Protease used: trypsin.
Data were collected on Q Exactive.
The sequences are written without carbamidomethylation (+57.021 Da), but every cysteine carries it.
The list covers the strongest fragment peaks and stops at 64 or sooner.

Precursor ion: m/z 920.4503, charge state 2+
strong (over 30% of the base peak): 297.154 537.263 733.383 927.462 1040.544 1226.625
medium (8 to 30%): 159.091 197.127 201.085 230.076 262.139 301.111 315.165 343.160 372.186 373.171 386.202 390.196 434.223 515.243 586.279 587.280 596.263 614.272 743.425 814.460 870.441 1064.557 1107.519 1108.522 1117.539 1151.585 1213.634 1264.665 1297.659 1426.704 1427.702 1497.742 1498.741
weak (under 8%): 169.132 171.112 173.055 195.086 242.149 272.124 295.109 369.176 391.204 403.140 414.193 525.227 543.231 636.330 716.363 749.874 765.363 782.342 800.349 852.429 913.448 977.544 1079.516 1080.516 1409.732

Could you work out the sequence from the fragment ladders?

The precursor's neutral mass is 1838.886 Da, given m/z 920.4503 and charge 2+.

y ions, from the C-terminus, starting at water plus a proton (19.018):
y2 262.139: +243.121 = tentatively D + K, or R + S, order unknown
y3 390.196: +128.057 = Q
y4 537.263: +147.067 = F
y5 636.330: +99.067 = V
y6 733.383: +97.053 = P
y7 870.441: +137.058 = H
y8 927.462: +57.021 = G
y9 1040.544: +113.082 = L/I
y10 1226.625: +186.081 = W
y11 1297.659: +71.034 = A
y12 1426.704: +129.045 = E
y13 1497.742: +71.038 = A
Between the last y ion and the whole peptide (MH+): 342.15 = an unread stretch

The b series goes from the N-terminus, and its starting value is a proton (1.007):
b2 173.055: +172.048 = tentatively D + G, order unknown
b3 230.076: +57.021 = G
b4 343.160: +113.084 = L/I
b5 414.193: +71.033 = A
b7 614.272: +200.079 = tentatively A + E, order unknown
b8 800.349: +186.077 = W
b? 1107.519: +307.170 = an unread stretch

Putting the steps together: [172.048]GLAEAWLGHPVFQ[243.121]. This is not a full sequence. L stands for leucine or isoleucine, which have the same mass.

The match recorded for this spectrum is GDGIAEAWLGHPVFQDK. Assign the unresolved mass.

Gap 172.048 -> GD (172.048)
Gap 243.121 -> DK (243.122)
The whole peptide comes to 1838.895 Da, against 1838.886 measured.

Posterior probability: 99%
Identified fragments: 159.091 is imm. W, 169.132 is internal PV-CO, 171.112 is internal GI, 173.055 is b2, 195.086 is internal GH, 197.127 is internal PV, 201.085 is internal AE, 230.076 is b3, 242.149 is internal GIA, 262.139 is y2, 272.124 is internal AEA, 315.165 is a4, 343.160 is b4, 372.186 is y3-H2O, 373.171 is y3-NH3, 386.202 is a5, 390.196 is y3, 391.204 is internal GHPV, 414.193 is b5, 525.227 is b6-H2O, 537.263 is y4, 586.279 is a7, 587.280 is internal PVFQD, 596.263 is b7-H2O, 614.272 is b7, 636.330 is y5, 716.363 is y6-NH3, 733.383 is y6, 782.342 is b8-H2O, 800.349 is b8, 852.429 is y7-H2O, 870.441 is y7, 927.462 is y8, 1040.544 is y9, 1079.516 is a11, 1080.516 is a11 iso1, 1107.519 is b11, 1108.522 is b11 iso1, 1226.625 is y10, 1297.659 is y11, 1426.704 is y12, 1427.702 is y12 iso1, 1497.742 is y13, 1498.741 is y13 iso1